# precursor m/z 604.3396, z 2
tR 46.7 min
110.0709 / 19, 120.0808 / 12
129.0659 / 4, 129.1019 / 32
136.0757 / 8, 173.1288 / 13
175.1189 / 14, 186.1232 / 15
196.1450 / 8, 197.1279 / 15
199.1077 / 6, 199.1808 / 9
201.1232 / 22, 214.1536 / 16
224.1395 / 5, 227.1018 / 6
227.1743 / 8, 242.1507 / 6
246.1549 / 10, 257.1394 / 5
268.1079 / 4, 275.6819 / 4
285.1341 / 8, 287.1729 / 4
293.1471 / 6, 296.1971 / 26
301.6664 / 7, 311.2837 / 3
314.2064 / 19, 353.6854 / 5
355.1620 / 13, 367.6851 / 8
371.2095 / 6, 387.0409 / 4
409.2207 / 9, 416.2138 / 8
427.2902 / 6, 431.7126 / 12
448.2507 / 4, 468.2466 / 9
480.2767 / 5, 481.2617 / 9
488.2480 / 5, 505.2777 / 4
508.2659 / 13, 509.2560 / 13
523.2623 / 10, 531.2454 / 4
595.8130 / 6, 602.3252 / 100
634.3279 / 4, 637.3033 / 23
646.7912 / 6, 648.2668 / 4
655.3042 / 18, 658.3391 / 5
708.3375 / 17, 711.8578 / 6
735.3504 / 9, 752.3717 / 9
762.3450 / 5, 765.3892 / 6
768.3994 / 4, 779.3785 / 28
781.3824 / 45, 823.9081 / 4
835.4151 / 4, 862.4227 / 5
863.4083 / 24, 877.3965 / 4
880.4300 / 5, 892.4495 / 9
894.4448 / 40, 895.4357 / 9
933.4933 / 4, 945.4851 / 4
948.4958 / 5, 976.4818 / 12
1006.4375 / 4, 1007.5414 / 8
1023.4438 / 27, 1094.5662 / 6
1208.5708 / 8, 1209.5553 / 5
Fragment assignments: none
Best candidate: no peptide assigned
Neutral mass: 1206.665 Da

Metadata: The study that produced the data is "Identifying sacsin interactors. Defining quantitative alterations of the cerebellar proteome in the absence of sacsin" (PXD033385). The study's record names Homo sapiens and Mus musculus. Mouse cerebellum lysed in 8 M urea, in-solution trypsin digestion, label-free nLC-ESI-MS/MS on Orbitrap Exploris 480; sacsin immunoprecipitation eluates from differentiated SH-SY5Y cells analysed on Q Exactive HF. Protein cleavage by trypsin. Fragmentation method: HCD.